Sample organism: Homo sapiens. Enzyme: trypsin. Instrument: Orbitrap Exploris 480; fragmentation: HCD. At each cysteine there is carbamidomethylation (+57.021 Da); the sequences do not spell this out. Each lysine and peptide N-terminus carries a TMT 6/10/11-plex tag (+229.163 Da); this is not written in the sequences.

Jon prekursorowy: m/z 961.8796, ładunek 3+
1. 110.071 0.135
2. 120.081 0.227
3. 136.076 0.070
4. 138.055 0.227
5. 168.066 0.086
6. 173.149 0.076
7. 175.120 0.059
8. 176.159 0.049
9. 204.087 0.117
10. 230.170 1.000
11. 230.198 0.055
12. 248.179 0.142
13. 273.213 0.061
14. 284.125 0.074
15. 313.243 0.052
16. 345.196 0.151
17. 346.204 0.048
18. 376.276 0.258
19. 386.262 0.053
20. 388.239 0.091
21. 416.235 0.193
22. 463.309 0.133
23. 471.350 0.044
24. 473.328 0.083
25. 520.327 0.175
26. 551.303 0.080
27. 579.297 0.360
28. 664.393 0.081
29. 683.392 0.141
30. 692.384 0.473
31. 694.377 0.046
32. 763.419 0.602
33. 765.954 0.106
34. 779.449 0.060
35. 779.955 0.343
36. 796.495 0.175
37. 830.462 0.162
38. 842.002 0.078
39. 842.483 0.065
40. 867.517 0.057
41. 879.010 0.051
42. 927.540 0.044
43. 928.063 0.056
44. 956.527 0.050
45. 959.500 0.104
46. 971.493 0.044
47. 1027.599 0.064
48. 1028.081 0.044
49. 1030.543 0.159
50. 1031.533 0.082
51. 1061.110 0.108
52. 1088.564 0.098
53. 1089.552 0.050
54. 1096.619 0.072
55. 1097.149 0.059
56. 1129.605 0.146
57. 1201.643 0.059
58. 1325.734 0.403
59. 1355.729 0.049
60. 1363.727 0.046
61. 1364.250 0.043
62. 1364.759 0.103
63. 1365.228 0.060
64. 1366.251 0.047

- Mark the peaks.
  {"376.276": "y1 +K", "463.309": "y2 +S", "520.327": "y3 +G", "683.392": "y4 +Y", "830.462": "y5 +F", "959.500": "y6 +E", "1030.543": "y7 +A", "1129.605": "y8 +V", "1325.734": "y10 +PV", "842.002": "y11 2+ +K", "1061.110": "y15 2+", "1096.619": "y16 2+ +A", "345.196": "b1 +D", "416.235": "b2 +A", "579.297": "b3 +Y", "692.384": "b4 +L", "763.419": "b5 +A", "1088.564": "b8 +PNN", "1201.643": "b9 +L", "779.955": "b10 2+ +K", "927.540": "b13 2+ +PVV", "1027.599": "b15 2+ +AE", "388.239": "a2", "551.303": "a3", "471.350": "internal-LK", "120.081": "imm(F)", "136.076": "imm(Y)", "230.170": "intact tag"}

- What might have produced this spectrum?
    DAYLAPNNLKPVVAEFYGSK | 0.99

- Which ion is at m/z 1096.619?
  m/z 1096.619: y16 2+, the last 16 residues (APNNLKPVVAEFYGSK), charge 2+.

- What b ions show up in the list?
  b1, b2, b3, b4, b5, b8, b9, b10, b13 and b15.